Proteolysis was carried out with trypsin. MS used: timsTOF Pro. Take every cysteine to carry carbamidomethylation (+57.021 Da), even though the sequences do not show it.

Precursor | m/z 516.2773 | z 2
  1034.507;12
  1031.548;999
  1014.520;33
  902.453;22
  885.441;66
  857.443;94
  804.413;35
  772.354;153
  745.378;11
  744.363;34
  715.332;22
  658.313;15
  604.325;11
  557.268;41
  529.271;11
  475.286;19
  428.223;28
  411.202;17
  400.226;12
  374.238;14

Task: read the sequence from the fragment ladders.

The precursor sits at m/z 516.2773 with charge 2+, so the neutral mass is 1030.540 Da.

y ladder as read from the C-terminus, with water plus a proton (19.018) as the base:
y? 374.238: +355.220 = a gap, left open
y? 475.286: +101.048 = T
y? 604.325: +129.039 = E
y? 804.413: +200.088 = a gap consistent with A + E
Remaining mass between the last y ion and MH+: 227.13 = a gap consistent with A + R, or L/I + N, or Q + V

b series, N-terminal end first, starting from the mass of a proton (1.007):
b? 428.223: +427.216 = a gap, left open
b? 557.268: +129.045 = E
b? 658.313: +101.045 = T
b? 715.332: +57.019 = G
b? 772.354: +57.022 = G
b? 885.441: +113.087 = L/I
Delta mass, final b ion to full peptide (MH+ minus water): 128.10 = K

Combined: [227.13 Da][200.088 Da]ETGGLK. These steps give only the mass of each gap. I and L are not distinguished.

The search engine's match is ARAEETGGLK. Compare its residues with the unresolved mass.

AR accounts for the 227.13 gap (calc. 227.138).
AE accounts for the 200.088 gap (calc. 200.080).
Peptide mass: 1030.541 Da (calculated).

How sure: 99%
Peak identities: [(1031.548, "parent"), (772.354, "b8"), (857.443, "a9"), (885.441, "b9"), (557.268, "b5"), (804.413, "y8"), (744.363, "a8"), (428.223, "b4"), (715.332, "b7"), (475.286, "y5"), (411.202, "b4-NH3"), (658.313, "b6"), (374.238, "y4"), (400.226, "a4"), (529.271, "a5"), (604.325, "y6")]